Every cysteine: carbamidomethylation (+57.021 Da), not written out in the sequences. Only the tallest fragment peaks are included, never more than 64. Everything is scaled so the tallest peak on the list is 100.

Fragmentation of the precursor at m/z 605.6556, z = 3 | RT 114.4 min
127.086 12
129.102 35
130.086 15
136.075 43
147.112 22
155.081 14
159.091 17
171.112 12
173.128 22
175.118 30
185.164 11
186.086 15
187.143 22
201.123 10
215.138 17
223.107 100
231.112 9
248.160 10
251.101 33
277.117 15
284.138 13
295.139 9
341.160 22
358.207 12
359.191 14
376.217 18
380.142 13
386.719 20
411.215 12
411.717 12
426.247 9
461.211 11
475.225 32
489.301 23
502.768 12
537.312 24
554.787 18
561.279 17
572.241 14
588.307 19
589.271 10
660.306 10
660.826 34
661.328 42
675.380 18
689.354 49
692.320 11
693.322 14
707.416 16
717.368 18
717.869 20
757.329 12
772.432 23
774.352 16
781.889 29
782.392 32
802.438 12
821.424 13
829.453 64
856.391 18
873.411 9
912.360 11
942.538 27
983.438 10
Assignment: QFANQANVIGPWIQTK
Reliability: 0.99
Chemical formula: C83H127N23O23
Explained intensity: 35%
Bonds covered: 12 of 15
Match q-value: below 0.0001
Protein match: Actinin, alpha 1 (ACTN1, A0A671YBY3)
Position in protein: 634-649
Organism: Sparus aurata
Neutral mass: 1813.945 Da
Residues whose order the peaks leave open: Q1-N4
Peak annotations:
m/z 829.453: y7
m/z 129.102: y1-H2O
m/z 942.538: y8
m/z 489.301: y4
m/z 772.432: y6
m/z 341.160: internal-GPW
m/z 147.112: y1
m/z 386.719: y6++
m/z 376.217: y3
m/z 856.391: b8-NH3
m/z 675.380: y5
m/z 561.279: a5
m/z 159.091: imm(W)
m/z 774.352: b7
m/z 130.086: y1-NH3
m/z 359.191: y3-NH3
m/z 572.241: b5-NH3
m/z 358.207: y3-H2O
m/z 757.329: b7-NH3
m/z 461.211: b4
m/z 660.306: b6
m/z 589.271: b5
m/z 248.160: y2
m/z 873.411: b8

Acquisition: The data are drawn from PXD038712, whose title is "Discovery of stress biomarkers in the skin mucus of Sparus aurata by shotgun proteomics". Organism: Sparus aurata. Gilthead seabream were exposed to mild and more intense levels of different stressors (overcrowding, repeated net-handling, hypoxia) in triplicate tanks, with four fish per tank sampled. Skin mucus proteomes were profiled by shotgun proteomics to find minimally invasive stress biomarkers and stress-related pathway changes. Protease used: trypsin. The instrument was Q Exactive.